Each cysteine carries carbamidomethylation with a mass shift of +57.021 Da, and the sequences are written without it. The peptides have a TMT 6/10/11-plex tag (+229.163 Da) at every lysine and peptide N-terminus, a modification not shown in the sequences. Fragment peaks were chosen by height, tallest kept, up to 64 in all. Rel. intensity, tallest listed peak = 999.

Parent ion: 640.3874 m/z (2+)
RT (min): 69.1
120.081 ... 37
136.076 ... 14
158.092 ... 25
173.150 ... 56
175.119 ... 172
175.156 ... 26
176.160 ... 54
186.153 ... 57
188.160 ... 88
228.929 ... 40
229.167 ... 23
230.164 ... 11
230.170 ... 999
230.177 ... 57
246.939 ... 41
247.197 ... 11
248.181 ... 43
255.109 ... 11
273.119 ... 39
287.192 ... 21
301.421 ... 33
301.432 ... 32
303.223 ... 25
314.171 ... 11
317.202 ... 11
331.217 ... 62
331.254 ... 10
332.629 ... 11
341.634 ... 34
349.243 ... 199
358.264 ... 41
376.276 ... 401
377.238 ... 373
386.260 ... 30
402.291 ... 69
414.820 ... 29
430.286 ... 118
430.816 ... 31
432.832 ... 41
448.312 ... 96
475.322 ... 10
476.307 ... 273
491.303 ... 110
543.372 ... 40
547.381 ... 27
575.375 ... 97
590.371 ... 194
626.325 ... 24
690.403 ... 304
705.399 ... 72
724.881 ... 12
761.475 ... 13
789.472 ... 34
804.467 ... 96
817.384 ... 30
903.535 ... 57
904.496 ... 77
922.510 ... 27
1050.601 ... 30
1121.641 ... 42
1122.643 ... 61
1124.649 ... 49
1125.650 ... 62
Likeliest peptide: FVVDVDK [99%]
Mods: only the fixed ones
Monoisotopic mass: 1278.7589 Da
Precursor error: +1.0 ppm
Intensity explained: 67%
Bond coverage: 6 of 6
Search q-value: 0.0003
Measured neutral mass: 1278.760 Da
Identified fragments: 120.081 = imm. F | 230.170 = whole tag | 314.171 = VVD internal | 349.243 = a1 | 358.264 = y1-H2O | 376.276 = y1 | 377.238 = b1 | 448.312 = a2 | 476.307 = b2 | 491.303 = y2 | 547.381 = a3 | 575.375 = b3 | 590.371 = y3 | 690.403 = b4 | 705.399 = y4 | 761.475 = a5 | 789.472 = b5 | 804.467 = y5 | 903.535 = y6 | 904.496 = b6

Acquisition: Taxonomy: Mus musculus. enzyme=trypsin. Mass spectrometer: Q Exactive HF. Fragmentation method: HCD.